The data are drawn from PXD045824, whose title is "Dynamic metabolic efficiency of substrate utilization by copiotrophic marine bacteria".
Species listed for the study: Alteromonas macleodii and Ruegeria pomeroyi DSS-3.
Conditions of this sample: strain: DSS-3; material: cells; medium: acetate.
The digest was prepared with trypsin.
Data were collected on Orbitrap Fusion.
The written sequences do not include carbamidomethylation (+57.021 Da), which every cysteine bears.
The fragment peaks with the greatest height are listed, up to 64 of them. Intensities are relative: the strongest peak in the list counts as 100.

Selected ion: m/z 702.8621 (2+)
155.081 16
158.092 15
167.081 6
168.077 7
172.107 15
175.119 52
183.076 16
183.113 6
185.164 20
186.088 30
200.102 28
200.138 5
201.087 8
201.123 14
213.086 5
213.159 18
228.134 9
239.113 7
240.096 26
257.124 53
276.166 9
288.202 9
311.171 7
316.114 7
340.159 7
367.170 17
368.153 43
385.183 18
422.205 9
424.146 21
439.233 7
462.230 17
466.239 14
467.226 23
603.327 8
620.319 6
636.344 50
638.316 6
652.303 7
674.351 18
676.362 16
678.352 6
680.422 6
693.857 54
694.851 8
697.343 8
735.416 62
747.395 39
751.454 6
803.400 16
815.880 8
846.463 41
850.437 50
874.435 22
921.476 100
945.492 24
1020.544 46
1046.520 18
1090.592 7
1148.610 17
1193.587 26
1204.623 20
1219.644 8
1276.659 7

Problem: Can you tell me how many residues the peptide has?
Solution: Its length is 14 residues.

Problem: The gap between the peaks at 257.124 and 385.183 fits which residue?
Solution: The step is 128.059; glutamine (Q) has residue mass 128.059 and matches it.

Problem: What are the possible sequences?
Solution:
  QGAQVADVGGYAIR (prob. 99%)

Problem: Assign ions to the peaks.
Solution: 158.092 [a2], 168.077 [b2-H2O], 172.107 [int(AQ-CO)], 175.119 [y1], 186.088 [b2], 200.102 [int(AQ)], 200.138 [int(QV-CO)], 228.134 [int(QV)], 239.113 [b3-H2O], 240.096 [b3-NH3], 257.124 [b3], 288.202 [y2], 367.170 [b4-H2O], 368.153 [b4-NH3], 385.183 [b4], 466.239 [b5-H2O], 467.226 [b5-NH3], 636.344 [y6], 652.303 [b7-H2O], 693.857 [prec-H2O++], 735.416 [y7], 850.437 [y8], 921.476 [y9], 1020.544 [y10], 1148.610 [y11], 1219.644 [y12], 1276.659 [y13]